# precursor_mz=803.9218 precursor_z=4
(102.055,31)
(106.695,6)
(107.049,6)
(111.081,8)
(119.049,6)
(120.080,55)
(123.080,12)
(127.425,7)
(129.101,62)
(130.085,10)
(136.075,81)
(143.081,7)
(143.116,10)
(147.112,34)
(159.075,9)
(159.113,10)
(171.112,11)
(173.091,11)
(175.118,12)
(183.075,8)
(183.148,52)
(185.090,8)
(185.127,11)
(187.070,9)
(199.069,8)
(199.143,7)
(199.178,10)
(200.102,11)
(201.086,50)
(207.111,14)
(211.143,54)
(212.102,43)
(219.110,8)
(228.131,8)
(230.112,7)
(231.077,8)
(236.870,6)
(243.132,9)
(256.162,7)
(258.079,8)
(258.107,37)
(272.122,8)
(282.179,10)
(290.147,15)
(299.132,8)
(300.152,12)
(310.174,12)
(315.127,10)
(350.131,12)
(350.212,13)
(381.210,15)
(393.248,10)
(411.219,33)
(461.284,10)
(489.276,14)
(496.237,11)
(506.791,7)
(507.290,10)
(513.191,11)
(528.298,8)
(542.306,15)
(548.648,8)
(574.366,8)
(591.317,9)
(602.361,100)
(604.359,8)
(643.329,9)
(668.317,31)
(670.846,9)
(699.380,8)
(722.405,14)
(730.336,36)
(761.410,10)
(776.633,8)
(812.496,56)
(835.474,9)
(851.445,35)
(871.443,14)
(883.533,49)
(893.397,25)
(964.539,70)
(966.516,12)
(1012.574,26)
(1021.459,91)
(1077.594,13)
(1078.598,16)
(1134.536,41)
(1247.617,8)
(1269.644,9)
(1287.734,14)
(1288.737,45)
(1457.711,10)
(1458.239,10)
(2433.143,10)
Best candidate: KAAFALPLAEAADAGVVAEGLLLGAYSFDAYK (prob. 0.99)
PTMs: none
Chemical formula: C150H230N34O44
Monoisotopic mass: 3211.6805 Da
Cleavages seen: 16 of 31
Species: Streptomyces coelicolor
Precursor neutral mass: 3211.658 Da
Identified fragments: 102.055 -> E immonium, 120.080 -> F immonium, 129.101 -> y1-H2O, 130.085 -> y1-NH3, 136.075 -> Y immonium, 147.112 -> y1, 228.131 -> internal AGV, 256.162 -> internal GVV, 258.107 -> internal AAD, 272.122 -> internal AEA, 282.179 -> internal ALP, 290.147 -> internal AAF, 300.152 -> internal VAE, 310.174 -> y2, 315.127 -> internal ADAG, 350.131 -> internal SFD, 350.212 -> b7 2+, 381.210 -> y3, 411.219 -> internal PLAE, 461.284 -> a5, 489.276 -> b5, 496.237 -> y4, 506.791 -> b10 2+, 513.191 -> internal YSFD, 542.306 -> b11 2+, 574.366 -> a6, 602.361 -> b6, 730.336 -> y6, 812.496 -> b8, 883.533 -> b9, 893.397 -> y7, 1012.574 -> b10, 1021.459 -> y9, 1134.536 -> y10, 1247.617 -> y11

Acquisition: Source organism: Streptomyces coelicolor A3(2). Experimental condition: strain: A3(2); material: 70S ribosome fraction; genotype: wblC deletion mutant; treatment: tetracycline; dose: 0.25 µg/ml; time: 2 h. Protease used: trypsin. Fragmentation was carried out by HCD, with Q Exactive as the instrument.